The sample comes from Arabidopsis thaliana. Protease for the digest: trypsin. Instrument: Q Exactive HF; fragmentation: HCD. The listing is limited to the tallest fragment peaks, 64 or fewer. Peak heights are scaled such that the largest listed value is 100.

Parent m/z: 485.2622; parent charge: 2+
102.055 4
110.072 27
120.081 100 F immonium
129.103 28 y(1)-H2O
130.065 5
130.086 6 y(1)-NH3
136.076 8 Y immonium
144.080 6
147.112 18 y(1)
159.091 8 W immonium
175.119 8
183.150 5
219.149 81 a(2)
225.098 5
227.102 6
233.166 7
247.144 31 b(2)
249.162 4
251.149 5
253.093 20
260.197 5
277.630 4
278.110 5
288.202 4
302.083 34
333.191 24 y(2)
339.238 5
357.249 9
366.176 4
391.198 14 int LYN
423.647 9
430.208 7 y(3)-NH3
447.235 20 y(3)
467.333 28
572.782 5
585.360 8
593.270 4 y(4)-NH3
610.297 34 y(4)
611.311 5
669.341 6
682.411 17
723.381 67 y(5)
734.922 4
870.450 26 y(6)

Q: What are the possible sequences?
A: VFLYNWK (very high, 99%)

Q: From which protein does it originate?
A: Protein STICHEL-like 1 (At1g14460, F4HW65), residues 86 to 92 (not unique: other genes encoding it, 9).

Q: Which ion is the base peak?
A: The peak at m/z 120.081 is assigned to F immonium, which represents the immonium ion of phenylalanine.

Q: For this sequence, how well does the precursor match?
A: From the calculated m/z, 485.2633, an error of -2.2 ppm follows.